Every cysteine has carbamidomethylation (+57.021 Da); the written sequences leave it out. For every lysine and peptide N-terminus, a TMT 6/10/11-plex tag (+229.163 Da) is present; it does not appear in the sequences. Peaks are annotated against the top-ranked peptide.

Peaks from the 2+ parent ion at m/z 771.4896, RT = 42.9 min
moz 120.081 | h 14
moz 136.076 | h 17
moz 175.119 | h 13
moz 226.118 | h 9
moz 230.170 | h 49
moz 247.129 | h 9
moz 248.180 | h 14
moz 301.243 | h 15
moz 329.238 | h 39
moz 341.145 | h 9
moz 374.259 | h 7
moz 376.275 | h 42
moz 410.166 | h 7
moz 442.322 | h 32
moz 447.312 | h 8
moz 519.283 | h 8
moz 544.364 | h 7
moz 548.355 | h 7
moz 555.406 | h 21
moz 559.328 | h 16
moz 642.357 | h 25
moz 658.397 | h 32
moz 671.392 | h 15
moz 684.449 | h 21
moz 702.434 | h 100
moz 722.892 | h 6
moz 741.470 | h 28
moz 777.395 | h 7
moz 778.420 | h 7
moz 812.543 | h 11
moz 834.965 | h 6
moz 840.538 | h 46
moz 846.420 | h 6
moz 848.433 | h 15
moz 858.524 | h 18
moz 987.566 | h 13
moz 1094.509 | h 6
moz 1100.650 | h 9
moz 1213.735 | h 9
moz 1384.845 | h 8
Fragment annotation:
376.275: y(1)
447.312: y(2)
548.355: y(3)
702.434: y(5)
858.524: y(7)
987.566: y(8)
1100.650: y(9)
1213.735: y(10)
329.238: b(1)
442.322: b(2)
555.406: b(3)
684.449: b(4)
741.470: b(5)
840.538: b(6)
301.243: a(1)
812.543: a(6)
230.170: cleaved tag
Best match: VLLEGVPGTAK
Chance of being right: 99%
PTMs: only the fixed ones | Theoretical neutral mass: 1540.9594 Da | Backbone bonds with an ion: 9 of 10 | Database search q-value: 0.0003 | Measured neutral mass: 1540.965 Da | Cleavage: one end was not made by the enzyme | Order not shown by the fragments: P7-G8

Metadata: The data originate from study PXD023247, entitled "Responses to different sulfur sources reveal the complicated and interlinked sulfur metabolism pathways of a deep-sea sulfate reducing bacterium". Source organism: Oceanidesulfovibrio marinus. The sample: run type: fraction series; strain: CS1; material: cells. enzyme=trypsin. Fragmentation: HCD; instrument: Q Exactive Plus.